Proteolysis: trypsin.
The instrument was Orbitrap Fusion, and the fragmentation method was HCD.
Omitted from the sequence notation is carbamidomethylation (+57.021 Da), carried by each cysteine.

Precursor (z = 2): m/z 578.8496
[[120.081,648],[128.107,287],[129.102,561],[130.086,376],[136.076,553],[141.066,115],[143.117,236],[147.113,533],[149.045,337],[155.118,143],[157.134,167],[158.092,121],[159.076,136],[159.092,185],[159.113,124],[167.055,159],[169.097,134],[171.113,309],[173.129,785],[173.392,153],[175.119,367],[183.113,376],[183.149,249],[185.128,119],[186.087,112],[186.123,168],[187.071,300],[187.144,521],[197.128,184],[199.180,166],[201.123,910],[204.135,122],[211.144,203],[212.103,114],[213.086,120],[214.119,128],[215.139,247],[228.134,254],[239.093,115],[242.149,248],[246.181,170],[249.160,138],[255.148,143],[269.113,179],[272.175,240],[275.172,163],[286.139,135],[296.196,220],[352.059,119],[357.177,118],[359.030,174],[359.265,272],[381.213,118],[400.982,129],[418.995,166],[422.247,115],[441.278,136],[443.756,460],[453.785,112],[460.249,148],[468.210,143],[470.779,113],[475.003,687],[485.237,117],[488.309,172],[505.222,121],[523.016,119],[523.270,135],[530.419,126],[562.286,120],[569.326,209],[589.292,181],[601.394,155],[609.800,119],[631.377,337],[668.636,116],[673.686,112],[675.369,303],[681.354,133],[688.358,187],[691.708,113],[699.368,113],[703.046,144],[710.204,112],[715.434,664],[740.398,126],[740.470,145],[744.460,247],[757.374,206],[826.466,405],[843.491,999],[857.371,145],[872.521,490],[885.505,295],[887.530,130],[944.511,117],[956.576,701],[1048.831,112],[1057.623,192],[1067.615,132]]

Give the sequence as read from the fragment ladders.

Precursor neutral mass is 1155.685 Da (m/z 578.8496, charge state 2+).

The y ladder begins at 19.018 (water plus a proton) and is read from the C-terminus:
y1 147.113: +128.095 = K
y2 246.181: +99.068 = V
y3 359.265: +113.084 = L/I
y4 488.309: +129.044 = E
y5 601.394: +113.085 = L/I
y6 715.434: +114.040 = N
y7 843.491: +128.057 = Q
y8 956.576: +113.085 = L/I
y9 1057.623: +101.047 = T
Going from the last y ion to the whole peptide (MH+): 99.07 = V

matched_peptide = VTIQNLEIVK; calculated_mass = 1155.686 Da. The mass differences alone cannot distinguish L from I.

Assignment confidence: confident, 99%
Peak labels: y1-H2O at 129.10, y1-NH3 at 130.09, y1 at 147.11, a2 at 173.13, b2-H2O at 183.11, b2 at 201.12, y2 at 246.18, b3-H2O at 296.20, internal NLE at 357.18, y3 at 359.27, y7^2 at 422.25, internal QNLE at 485.24, y4 at 488.31, y5 at 601.39, y6 at 715.43, y7-NH3 at 826.47, y7 at 843.49, y8 at 956.58, y9 at 1057.62